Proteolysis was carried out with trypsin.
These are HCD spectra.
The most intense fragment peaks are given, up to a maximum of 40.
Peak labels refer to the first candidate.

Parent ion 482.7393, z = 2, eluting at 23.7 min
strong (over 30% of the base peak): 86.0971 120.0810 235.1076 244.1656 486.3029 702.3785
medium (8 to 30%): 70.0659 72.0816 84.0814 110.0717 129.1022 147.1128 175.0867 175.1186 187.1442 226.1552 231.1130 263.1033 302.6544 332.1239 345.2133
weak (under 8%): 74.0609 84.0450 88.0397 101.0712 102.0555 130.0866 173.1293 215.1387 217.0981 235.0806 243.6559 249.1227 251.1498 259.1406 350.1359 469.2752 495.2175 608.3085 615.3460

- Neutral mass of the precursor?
  By the relation M = (m/z − 1.00728) × 2, M is 963.464 Da.

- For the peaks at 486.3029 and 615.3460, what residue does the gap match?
  Subtraction gives 129.0431, which matches the residue mass of glutamate (E) (129.0426).

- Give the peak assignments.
  a2 235.1076 | y4 486.3029 | Imm-F 120.0810 | y6 702.3785 | Imm-L/I 86.0971 | Imm-P 70.0659 | int(LT-CO) 187.1442 | b2 263.1033 | y1 175.1186 | b3-H2O 332.1239 | y4-NH3 469.2752 | Imm-E-H2O 84.0450 | y5 615.3460 | Imm-E 102.0555 | Imm-T 74.0609 | y4^2+ 243.6559 | a1 88.0397 | int(LT) 215.1387 | y2-NH3 259.1406 | b3 350.1359

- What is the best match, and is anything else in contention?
  DFSEPLTR 95%

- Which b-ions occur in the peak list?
  b2 and b3.

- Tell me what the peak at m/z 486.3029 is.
  m/z: 486.3029 | Ion: y4 | Description: the last 4 residues (PLTR), charge 1+

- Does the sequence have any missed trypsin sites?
  No missed cleavages.

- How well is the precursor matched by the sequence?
  Theory gives m/z 482.7404; the error is then -2.2 ppm.